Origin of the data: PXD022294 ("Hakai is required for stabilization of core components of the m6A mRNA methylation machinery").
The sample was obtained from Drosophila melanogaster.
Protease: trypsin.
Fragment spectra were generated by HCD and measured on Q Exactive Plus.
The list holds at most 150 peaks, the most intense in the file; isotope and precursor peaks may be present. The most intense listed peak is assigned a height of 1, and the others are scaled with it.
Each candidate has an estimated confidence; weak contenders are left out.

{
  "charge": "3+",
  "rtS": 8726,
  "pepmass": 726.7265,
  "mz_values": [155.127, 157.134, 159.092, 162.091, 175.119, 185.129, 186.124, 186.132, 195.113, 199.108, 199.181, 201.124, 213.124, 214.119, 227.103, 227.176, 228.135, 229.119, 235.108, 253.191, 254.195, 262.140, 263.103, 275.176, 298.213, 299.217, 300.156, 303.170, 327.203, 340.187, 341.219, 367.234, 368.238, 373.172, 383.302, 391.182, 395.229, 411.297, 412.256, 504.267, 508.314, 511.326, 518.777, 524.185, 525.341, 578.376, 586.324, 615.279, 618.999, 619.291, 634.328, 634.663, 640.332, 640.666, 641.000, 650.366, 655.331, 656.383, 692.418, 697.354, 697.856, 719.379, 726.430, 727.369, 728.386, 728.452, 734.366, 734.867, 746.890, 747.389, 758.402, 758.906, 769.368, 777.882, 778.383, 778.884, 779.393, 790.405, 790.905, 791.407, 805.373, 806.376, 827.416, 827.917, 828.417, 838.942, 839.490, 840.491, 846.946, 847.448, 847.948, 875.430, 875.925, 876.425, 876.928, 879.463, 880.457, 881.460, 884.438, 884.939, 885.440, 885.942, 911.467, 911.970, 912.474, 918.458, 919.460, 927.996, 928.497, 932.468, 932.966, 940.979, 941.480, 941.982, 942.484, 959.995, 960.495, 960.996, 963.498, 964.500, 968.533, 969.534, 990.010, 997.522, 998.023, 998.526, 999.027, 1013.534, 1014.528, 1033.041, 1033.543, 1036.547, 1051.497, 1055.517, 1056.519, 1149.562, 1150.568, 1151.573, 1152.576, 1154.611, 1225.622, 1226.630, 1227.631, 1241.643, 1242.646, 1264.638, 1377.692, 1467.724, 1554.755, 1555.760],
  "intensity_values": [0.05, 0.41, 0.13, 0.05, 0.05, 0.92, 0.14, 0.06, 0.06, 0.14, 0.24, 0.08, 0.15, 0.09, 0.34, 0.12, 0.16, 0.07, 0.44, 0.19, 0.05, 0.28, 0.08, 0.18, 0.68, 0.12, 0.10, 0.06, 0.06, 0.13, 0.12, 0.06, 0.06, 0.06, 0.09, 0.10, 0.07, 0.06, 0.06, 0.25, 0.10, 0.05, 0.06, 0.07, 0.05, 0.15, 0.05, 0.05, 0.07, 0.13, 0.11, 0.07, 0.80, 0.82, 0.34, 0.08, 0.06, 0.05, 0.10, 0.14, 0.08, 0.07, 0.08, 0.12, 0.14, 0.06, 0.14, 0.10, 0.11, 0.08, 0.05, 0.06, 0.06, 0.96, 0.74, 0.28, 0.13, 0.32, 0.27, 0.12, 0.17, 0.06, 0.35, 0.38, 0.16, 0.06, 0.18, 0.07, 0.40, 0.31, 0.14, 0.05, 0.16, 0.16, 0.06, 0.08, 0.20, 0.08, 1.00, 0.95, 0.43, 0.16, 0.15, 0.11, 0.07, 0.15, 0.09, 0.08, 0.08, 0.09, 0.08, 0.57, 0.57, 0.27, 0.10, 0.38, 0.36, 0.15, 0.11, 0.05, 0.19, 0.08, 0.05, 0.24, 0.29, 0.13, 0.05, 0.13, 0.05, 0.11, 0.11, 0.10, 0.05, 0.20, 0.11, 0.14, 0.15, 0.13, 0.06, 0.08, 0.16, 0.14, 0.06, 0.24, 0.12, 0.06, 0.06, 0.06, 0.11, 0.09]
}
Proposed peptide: LALLNVSNQGLHLWDIEDK, secure, 99%
Modifications: none; Formula: C98H156N26O30; Share of listed intensity explained: 56%; Backbone bonds with an ion: 15 of 18; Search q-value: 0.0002; From protein: WD repeat-containing protein 26 homolog (CG7611, Q7K0L4); Position in protein: 501-519; Neutral mass: 2177.158 Da; Stretches of unproven order: N8-Q9, G10-L11, D18-K19
Labelled peaks:
a2	157.134
imm. W	159.092
b2	185.129
internal NV-CO	186.124
b2 13C	186.132
internal LL-CO	199.181
internal DI-CO	201.124
internal NV	214.119
internal LL	227.176
internal LN	228.135
internal DI	229.119
y2	262.140
b3	298.213
b3 13C	299.217
internal LNV	327.203
internal LLN	341.219
y3-H2O	373.172
a4	383.302
y3	391.182
b4	411.297
internal ALLN	412.256
y4	504.267
b5-NH3	508.314
b5	525.341
y5	619.291
y12^2	734.366
y12^2 13C	734.867
y13-NH3^2	769.368
y13^2	777.882
y13^2 13C	778.383
y13^2 13C2	778.884
y13^2 13C3	779.393
y6	805.373
y6 13C	806.376
y14^2	827.416
y14^2 13C	827.917
y14^2 13C2	828.417
y15-H2O^2	875.430
y15-NH3^2	875.925
y15-NH3^2 13C	876.425
y15-NH3^2 13C2	876.928
y15^2	884.438
y15^2 13C	884.939
y15^2 13C2	885.440
y15^2 13C3	885.942
y7	918.458
y7 13C	919.460
y16-NH3^2	932.468
y16-NH3^2 13C	932.966
y16^2	940.979
y16^2 13C	941.480
y16^2 13C2	941.982
y16^2 13C3	942.484
y17^2	997.522
y17^2 13C	998.023
y17^2 13C2	998.526
y17^2 13C3	999.027
y18^2	1033.041
y18^2 13C	1033.543
y8	1055.517
y8 13C	1056.519
y10	1225.622
y10 13C	1226.630
y10 13C2	1227.631
y12	1467.724
y13	1554.755
y13 13C	1555.760